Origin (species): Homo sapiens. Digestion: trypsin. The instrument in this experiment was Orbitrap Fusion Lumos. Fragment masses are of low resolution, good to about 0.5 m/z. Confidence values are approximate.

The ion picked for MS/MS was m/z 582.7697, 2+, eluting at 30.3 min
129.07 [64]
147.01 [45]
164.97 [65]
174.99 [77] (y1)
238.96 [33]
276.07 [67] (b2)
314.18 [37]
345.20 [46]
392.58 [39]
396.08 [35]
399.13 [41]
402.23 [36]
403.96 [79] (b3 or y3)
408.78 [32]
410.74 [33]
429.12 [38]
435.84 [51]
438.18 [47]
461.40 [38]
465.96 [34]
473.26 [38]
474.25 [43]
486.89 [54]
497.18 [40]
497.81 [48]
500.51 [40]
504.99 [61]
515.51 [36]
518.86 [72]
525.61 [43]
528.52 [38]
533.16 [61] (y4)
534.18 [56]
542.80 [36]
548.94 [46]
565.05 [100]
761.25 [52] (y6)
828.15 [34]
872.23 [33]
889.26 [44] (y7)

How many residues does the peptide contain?
A total of 9 residues.

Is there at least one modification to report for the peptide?
Yes. To report: oxidation on M1.

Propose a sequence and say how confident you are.
M[Oxidation]QQEVETQR (high, 99%)

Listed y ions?
y1, y4, y6 and y7.